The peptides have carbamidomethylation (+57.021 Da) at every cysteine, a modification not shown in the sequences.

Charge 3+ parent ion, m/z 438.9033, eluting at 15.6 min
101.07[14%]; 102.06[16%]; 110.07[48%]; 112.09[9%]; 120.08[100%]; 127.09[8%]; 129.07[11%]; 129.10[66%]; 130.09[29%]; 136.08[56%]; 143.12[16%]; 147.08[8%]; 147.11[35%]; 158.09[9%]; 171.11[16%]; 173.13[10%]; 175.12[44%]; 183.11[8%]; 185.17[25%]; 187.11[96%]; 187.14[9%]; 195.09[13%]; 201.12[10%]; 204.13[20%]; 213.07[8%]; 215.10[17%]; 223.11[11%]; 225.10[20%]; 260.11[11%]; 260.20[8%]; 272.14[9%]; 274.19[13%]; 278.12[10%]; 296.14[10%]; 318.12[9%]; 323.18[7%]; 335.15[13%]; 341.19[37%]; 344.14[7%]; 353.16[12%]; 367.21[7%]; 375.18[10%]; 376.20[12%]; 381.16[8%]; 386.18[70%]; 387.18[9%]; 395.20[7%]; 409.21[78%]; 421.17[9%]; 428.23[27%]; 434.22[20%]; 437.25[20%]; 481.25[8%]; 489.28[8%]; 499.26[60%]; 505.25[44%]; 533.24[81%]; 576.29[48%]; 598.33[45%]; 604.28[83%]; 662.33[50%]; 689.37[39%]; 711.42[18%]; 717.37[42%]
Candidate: RDNFALVASHGK 99%
Molecular formula: C57H91N19O17 | Precursor error: +3.1 ppm | Bonds covered: 10 of 11 | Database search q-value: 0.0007 | Protein's organism: Plasmodium falciparum | Observed mass: 1313.688 Da | Residues whose order the peaks leave open: R1-D2
Fragment assignments: {"120.08": "immonium F", "187.11": "y2-NH3", "604.28": "b5", "533.24": "b4", "386.18": "b3", "129.10": "y1-H2O", "499.26": "y5", "576.29": "b11-NH3^2+", "110.07": "immonium H", "598.33": "y6", "505.25": "a4", "717.37": "b6", "689.37": "a6", "341.19": "y3", "147.11": "y1", "130.09": "y1-NH3", "428.23": "y4", "204.13": "y2", "225.10": "internal SH", "711.42": "y7", "143.12": "internal VA-CO", "171.11": "internal VA", "195.09": "internal HG", "353.16": "internal ASHG", "278.12": "internal ASH-H2O", "296.14": "internal ASH", "112.09": "immonium R-NH3", "272.14": "b2", "481.25": "y5-H2O", "323.18": "y3-H2O", "395.20": "internal VASH"}

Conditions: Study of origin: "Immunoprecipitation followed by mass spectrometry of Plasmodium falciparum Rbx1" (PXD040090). Species sampled: Plasmodium falciparum 3D7. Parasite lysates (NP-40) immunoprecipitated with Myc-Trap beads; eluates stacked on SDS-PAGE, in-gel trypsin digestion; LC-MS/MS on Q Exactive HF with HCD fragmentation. The sample: treatment: Myc-Trap immunoprecipitation; extract: anti-Myc immunoprecipitate eluate. Proteins were digested with trypsin. Peptides were fragmented with HCD and the spectra were recorded on Q Exactive HF.